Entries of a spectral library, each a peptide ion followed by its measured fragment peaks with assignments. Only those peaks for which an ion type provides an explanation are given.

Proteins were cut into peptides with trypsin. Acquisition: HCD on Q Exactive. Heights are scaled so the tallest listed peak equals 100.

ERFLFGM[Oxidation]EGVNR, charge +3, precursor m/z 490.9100
(158.091 10%) "y1-NH3"
(175.118 50%) "y1"
(205.063 5%) "int GM[Oxidation]"
(233.163 35%) "int FL-CO"
(261.157 6%) "int FL"
(269.123 19%) "b2-NH3"
(272.132 19%) "y2-NH3"
(286.148 17%) "b2"
(289.159 22%) "y2"
(388.226 16%) "y3"
(405.222 10%) "a3"
(433.217 22%) "b3"
(445.249 100%) "y4"
(518.308 27%) "a4"
(528.290 10%) "b4-H2O"
(546.301 56%) "b4"
(556.278 24%) "y5-H2O"
(574.292 81%) "y5"
(584.274 11%) "y10-H2O 2+"
(657.328 6%) "y6-CH4SO"
(693.374 22%) "b5"
(714.349 23%) "y7-CH4SO"
(721.339 27%) "y6"
(732.380 6%) "b6-H2O"
(750.389 80%) "b6"
(778.351 10%) "y7"
(833.426 5%) "b7-CH4SO"
(897.416 6%) "b7"
Estimated confidence: very high

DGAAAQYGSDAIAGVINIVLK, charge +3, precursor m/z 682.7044
(157.133 12%) "int AI-CO"
(173.054 42%) "b2"
(185.126 11%) "int AI"
(185.163 19%) "int VI-CO"
(187.070 8%) "int DA"
(200.101 9%) "int AQ"
(200.137 11%) "int IN-CO"
(213.158 11%) "int VI"
(228.132 77%) "int IN"
(244.090 96%) "b3"
(260.195 46%) "y2"
(271.137 14%) "int AAQ"
(315.127 44%) "b4"
(327.199 36%) "int VIN"
(331.121 10%) "int GSDA"
(341.215 32%) "int INI"
(359.262 14%) "y3"
(384.221 18%) "int GVIN"
(386.161 17%) "b5"
(423.145 11%) "int YGSD"
(440.282 18%) "int VINI"
(472.343 9%) "y4"
(514.222 10%) "b6"
(586.385 44%) "y5"
(677.280 13%) "b7"
(699.471 100%) "y6"
(798.534 27%) "y7"
(855.564 100%) "y8"
(926.594 99%) "y9"
(936.359 34%) "b10"
(989.385 30%) "b11-H2O"
(1007.399 62%) "b11"
Estimated confidence: high

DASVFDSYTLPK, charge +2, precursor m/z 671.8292
(159.076 62%) "a2"
(159.112 33%) "int SV-CO"
(187.070 67%) "b2"
(187.107 16%) "int SV"
(226.153 11%) "y2-H2O"
(244.164 86%) "y2"
(246.106 10%) "a3"
(256.091 100%) "b3-H2O"
(263.102 11%) "int FD"
(274.102 53%) "b3"
(350.134 7%) "int FDS"
(355.160 28%) "b4-H2O"
(357.248 17%) "y3"
(458.296 9%) "y4"
(467.178 10%) "int DSYT"
(708.389 23%) "y6"
(823.414 33%) "y7"
(970.481 78%) "y8"
(1069.543 11%) "y9"
(1156.587 8%) "y10"
Estimated confidence: very high

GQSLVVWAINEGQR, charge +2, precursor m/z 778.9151
(173.127 17%) "int SL-CO"
(175.118 38%) "y1"
(186.086 31%) "b2"
(201.122 23%) "int SL"
(226.081 19%) "int NE-H2O"
(228.133 9%) "int IN"
(244.090 8%) "int NE"
(255.107 27%) "b3-H2O"
(273.117 21%) "b3"
(300.190 18%) "int SLV"
(360.196 27%) "y3"
(368.190 16%) "b4-H2O"
(603.282 20%) "y5"
(716.363 26%) "y6"
(787.403 37%) "y7"
(973.479 100%) "y8"
(1072.550 84%) "y9"
(1171.609 43%) "y10"
Estimated confidence: very high